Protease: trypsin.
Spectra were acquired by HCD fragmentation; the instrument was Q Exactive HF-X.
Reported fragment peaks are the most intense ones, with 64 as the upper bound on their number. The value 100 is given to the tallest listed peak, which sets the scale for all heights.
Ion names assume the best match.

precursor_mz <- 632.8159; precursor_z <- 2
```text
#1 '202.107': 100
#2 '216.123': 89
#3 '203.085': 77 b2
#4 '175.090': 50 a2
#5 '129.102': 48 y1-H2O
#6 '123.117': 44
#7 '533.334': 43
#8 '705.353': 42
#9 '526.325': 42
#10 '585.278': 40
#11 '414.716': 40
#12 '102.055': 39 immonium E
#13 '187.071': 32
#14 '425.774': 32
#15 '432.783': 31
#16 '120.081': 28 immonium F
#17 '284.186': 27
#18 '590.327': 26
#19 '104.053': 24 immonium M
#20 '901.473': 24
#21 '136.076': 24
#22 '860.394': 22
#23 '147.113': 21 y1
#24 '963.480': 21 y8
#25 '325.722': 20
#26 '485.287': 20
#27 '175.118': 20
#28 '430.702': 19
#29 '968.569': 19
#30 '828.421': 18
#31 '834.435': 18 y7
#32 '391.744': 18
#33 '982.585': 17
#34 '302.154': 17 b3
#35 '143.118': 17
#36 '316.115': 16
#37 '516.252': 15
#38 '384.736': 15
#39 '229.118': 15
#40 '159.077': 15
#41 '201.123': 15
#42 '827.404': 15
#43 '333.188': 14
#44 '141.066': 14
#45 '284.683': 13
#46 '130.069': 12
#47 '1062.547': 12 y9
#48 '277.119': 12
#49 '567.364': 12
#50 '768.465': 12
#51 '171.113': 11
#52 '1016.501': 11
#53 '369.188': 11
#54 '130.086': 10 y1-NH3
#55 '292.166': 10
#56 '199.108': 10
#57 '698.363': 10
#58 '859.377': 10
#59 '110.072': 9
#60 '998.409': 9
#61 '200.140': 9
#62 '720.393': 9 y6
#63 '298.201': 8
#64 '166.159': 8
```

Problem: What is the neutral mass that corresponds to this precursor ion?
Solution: Using (m/z − 1.00728) × 2, the mass is 1263.617 Da.

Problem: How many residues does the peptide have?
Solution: 11 residues.

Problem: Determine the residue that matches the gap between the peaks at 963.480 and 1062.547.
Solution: The gap is 99.067, which matches valine (V), residue mass 99.068.

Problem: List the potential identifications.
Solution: {"MAVENSPFLEK": "99%"}
Likely interfering peptide: ADEFEYKDPVDGSIASR/3 at m/z 633.63, with y1 175.118, b2 187.071, b3 316.115, y3 333.188, y6 590.327, y7 705.353, y9 901.473, b8 998.409, y10 1016.501